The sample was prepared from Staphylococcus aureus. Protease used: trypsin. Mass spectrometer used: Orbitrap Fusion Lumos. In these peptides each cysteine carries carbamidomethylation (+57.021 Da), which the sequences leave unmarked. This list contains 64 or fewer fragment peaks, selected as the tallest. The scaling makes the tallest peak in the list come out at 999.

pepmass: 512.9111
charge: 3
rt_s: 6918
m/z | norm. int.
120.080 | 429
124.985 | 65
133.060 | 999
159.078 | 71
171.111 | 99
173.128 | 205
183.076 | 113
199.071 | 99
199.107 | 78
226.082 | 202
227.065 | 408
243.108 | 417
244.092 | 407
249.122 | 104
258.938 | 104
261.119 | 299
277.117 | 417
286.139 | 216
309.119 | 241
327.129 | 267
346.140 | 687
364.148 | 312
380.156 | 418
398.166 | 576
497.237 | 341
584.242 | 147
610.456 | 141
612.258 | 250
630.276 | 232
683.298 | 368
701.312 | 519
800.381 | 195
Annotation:
133.060 → y1 +N
261.119 → y2 +Q
630.276 → b7
701.312 → b8 +A
800.381 → b9 +V
243.108 → y2-H2O
244.092 → y2-NH3
183.076 → b2-H2O
327.129 → b4-H2O
398.166 → b5-H2O
497.237 → b6-H2O
612.258 → b7-H2O
683.298 → b8-H2O
159.078 → internal SA
171.111 → internal AV
249.122 → internal FE-CO
277.117 → internal FE
286.139 → internal AVD
346.140 → internal FES-H2O
364.148 → internal FES
120.080 → imm. F
Leading candidate: EAGSAVDAVFESIQN
ID confidence: high
Also possible: none
Modifications: none
Chemical formula: C65H101N17O26
Share of listed intensity explained: 78%
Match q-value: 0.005
Source protein: DNA-binding protein HU (hup, Q99U17)
Protein positions: 20-34
Measured neutral mass: 1535.711 Da
Cleavage: one end was not made by the enzyme